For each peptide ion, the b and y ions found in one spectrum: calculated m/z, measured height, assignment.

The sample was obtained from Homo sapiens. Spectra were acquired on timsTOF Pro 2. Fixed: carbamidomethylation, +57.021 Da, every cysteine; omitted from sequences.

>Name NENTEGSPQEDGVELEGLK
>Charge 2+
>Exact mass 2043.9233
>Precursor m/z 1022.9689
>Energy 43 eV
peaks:
(244.093,75) "b2"
(446.261,381) "y4"
(588.226,1000) "b5"
(1313.658,381) "y12"
(1400.690,425) "y13"
(1486.593,388) "b14"
END

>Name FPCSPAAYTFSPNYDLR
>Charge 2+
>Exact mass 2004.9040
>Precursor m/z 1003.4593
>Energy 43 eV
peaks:
(403.230,516) "y3"
(405.159,651) "b3"
(492.191,479) "b4"
(660.281,1000) "b6"
(731.318,594) "b7"
(864.421,344) "y7"
(995.429,615) "b9"
(1112.537,495) "y9"
(1229.530,604) "b11"
(1275.600,583) "y10"
END

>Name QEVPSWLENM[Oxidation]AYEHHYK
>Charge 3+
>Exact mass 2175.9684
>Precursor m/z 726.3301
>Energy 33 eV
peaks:
(258.108,379) "b2"
(310.176,291) "y2"
(357.172,238) "y5++"
(357.177,456) "b3"
(447.235,288) "y3"
(454.230,206) "b4"
(474.222,388) "y7++"
(584.294,259) "y4"
(604.761,382) "y9++"
(669.283,444) "y10++"
(713.337,232) "y5"
(725.825,318) "y11++"
(727.341,356) "b6"
(818.864,385) "y12++"
(862.380,444) "y13++"
(876.400,326) "y6"
(910.907,1000) "y14++"
(947.437,374) "y7"
(960.441,503) "y15++"
(969.468,197) "b8"
(1094.472,218) "y8"
(1208.515,238) "y9"
END

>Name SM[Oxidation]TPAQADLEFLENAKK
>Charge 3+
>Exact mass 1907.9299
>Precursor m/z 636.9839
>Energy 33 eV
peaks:
(235.075,838) "b2"
(336.122,648) "b3"
(425.245,561) "y7++"
(546.308,949) "y9++"
(589.330,348) "y5"
(639.340,300) "y11++"
(702.414,565) "y6"
(703.370,530) "y12++"
(738.888,660) "y13++"
(787.415,818) "y14++"
(818.335,328) "b8"
(837.938,1000) "y15++"
(849.483,605) "y7"
(978.525,530) "y8"
(1091.609,802) "y9"
(1277.674,43) "y11"
(1405.732,158) "y12"
END

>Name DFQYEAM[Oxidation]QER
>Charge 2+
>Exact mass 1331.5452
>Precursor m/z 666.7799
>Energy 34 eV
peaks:
(263.103,411) "b2"
(391.161,680) "b3"
(432.220,242) "y3"
(554.225,372) "b4"
(579.255,323) "y4"
(650.293,879) "y5"
(683.267,354) "b5"
(754.304,432) "b6"
(779.335,1000) "y6"
(901.340,354) "b7"
(942.399,783) "y7"
(1070.457,30) "y8"
END

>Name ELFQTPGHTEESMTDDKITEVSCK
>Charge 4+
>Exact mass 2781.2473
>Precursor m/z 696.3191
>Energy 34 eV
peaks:
(243.134,350) "b2"
(307.143,843) "y2"
(390.202,944) "b3"
(394.175,553) "y3"
(493.244,726) "y4"
(622.286,284) "y5"
(635.291,401) "b11++"
(648.311,746) "y11++"
(713.831,376) "y12++"
(723.334,482) "y6"
(744.327,279) "b13++"
(757.347,1000) "y13++"
(821.869,939) "y14++"
(836.418,619) "y7"
(936.914,822) "y16++"
(964.513,360) "y8"
(1005.443,406) "y17++"
(1033.954,533) "y18++"
(1079.540,518) "y9"
(1082.480,300) "y19++"
END

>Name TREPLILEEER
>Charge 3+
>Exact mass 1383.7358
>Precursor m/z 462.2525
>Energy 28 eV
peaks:
(304.162,364) "y2"
(387.199,290) "b3"
(412.255,412) "b7++"
(433.204,584) "y3"
(484.251,358) "b4"
(562.247,692) "y4"
(597.336,1000) "b5"
(675.331,601) "y5"
(710.420,590) "b6"
(788.415,282) "y6"
(823.504,131) "b7"
END

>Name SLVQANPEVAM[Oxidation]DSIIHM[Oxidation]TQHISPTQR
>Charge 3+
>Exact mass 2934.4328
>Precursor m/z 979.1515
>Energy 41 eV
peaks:
(300.192,106) "b3"
(428.250,959) "b4"
(499.287,763) "b5"
(501.278,293) "y4"
(588.310,576) "y5"
(613.330,651) "b6"
(710.383,556) "b7"
(832.930,935) "y14++"
(838.453,434) "y7"
(938.494,697) "b9"
(985.471,919) "b18++"
(999.480,541) "y17++"
(1049.501,737) "b19++"
(1162.062,1000) "y20++"
(1219.084,344) "y21++"
(1254.602,424) "y22++"
(1271.594,379) "b12"
(1368.166,207) "y24++"
END

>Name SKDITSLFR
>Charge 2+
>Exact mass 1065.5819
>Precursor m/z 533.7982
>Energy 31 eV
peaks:
(331.161,422) "b3"
(435.271,446) "y3"
(444.245,231) "b4"
(522.303,518) "y4"
(623.351,1000) "y5"
(632.325,733) "b6"
(736.435,968) "y6"
(851.462,642) "y7"
END

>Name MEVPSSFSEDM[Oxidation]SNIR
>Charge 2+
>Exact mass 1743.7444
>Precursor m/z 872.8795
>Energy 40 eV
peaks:
(261.090,780) "b2"
(360.159,899) "b3"
(489.278,805) "y4"
(631.276,1000) "b6"
(636.313,786) "y5"
(751.340,358) "y6"
(778.344,390) "b7"
(865.376,773) "b8"
(880.383,736) "y7"
(967.415,415) "y8"
(994.419,415) "b9"
(1114.483,371) "y9"
(1288.547,145) "y11"
(1484.669,572) "y13"
END

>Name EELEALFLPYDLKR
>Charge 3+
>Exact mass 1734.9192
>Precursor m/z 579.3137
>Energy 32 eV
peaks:
(259.092,108) "b2"
(396.224,298) "y6++"
(416.298,209) "y3"
(452.766,57) "y7++"
(526.300,206) "y8++"
(531.325,224) "y4"
(572.256,168) "b5"
(618.361,400) "y10++"
(682.882,279) "y11++"
(685.340,177) "b6"
(694.388,108) "y5"
(739.424,251) "y12++"
(791.441,1000) "y6"
(832.409,170) "b7"
(904.525,200) "y7"
(1051.594,170) "y8"
END